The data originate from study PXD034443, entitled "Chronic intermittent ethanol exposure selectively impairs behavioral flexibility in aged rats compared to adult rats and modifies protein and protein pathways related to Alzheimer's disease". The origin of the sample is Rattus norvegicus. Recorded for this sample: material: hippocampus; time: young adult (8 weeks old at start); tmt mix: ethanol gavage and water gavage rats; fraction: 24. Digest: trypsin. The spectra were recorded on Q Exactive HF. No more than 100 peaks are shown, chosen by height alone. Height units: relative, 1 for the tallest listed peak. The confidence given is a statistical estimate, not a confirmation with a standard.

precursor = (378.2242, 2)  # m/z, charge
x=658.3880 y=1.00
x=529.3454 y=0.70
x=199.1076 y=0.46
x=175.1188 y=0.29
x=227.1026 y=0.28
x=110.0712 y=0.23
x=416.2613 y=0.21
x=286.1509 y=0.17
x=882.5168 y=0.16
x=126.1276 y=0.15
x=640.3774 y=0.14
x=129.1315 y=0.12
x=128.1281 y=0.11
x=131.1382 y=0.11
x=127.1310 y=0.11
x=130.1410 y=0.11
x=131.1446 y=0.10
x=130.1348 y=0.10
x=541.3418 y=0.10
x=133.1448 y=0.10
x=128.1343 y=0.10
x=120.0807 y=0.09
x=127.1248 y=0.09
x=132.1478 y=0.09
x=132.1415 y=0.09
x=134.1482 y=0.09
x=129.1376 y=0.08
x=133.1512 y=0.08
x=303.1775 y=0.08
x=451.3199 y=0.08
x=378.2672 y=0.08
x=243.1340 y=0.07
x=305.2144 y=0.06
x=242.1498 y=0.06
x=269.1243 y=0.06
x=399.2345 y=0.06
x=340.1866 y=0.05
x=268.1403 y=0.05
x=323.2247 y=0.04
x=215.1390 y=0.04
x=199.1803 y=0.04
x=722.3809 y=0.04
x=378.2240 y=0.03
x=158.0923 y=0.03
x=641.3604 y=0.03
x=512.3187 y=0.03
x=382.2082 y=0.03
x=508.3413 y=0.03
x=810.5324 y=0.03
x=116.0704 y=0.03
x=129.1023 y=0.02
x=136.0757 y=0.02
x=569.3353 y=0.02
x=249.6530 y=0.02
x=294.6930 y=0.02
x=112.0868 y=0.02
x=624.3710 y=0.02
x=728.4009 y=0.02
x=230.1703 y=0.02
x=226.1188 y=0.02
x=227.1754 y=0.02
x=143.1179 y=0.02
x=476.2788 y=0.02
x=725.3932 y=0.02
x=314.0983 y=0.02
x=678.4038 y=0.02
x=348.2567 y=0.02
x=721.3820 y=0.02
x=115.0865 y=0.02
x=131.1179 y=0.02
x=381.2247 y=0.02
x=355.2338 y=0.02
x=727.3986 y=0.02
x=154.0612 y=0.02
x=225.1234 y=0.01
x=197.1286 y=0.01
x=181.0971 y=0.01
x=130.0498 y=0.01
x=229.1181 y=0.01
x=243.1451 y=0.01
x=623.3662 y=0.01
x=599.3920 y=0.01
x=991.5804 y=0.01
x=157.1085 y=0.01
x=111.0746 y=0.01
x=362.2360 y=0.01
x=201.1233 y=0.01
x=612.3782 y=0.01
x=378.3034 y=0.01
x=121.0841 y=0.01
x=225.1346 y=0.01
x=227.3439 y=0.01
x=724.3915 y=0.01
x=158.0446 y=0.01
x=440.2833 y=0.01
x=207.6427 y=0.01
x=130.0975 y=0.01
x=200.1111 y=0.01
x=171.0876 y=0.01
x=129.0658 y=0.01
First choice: (+42.01)-SPLLGAR - 45%; else (+42.01)-SPILGAR - 45%
These differ only by I and L, which have the same mass.
Assigned peaks under the best match: 529.3454 = y5 | 199.1076 = a2 | 175.1188 = y1 | 227.1026 = b2 | 416.2613 = y4 | 286.1509 = y3-17 | 126.1276 = reporter ion | 129.1315 = reporter ion | 128.1281 = reporter ion | 131.1382 = reporter ion | 127.1310 = reporter ion | 130.1410 = reporter ion | 131.1446 = reporter ion | 130.1348 = reporter ion | 133.1448 = reporter ion | 128.1343 = reporter ion | 127.1248 = reporter ion | 132.1478 = reporter ion | 132.1415 = reporter ion | 134.1482 = reporter ion | 129.1376 = reporter ion | 133.1512 = reporter ion | 303.1775 = y3 | 242.1498 = int(LGA) | 399.2345 = y4-17 | 340.1866 = b3 | 199.1803 = int(LL-28) | 378.2240 = precursor(2+) | 158.0923 = y1-17 | 512.3187 = y5-17 | 112.0868 = immonium R-17 | 227.1754 = int(LL) | 355.2338 = int(LLGA) | 157.1085 = y1-18 | 200.1111 = a2 iso1 | 129.0658 = int(GA)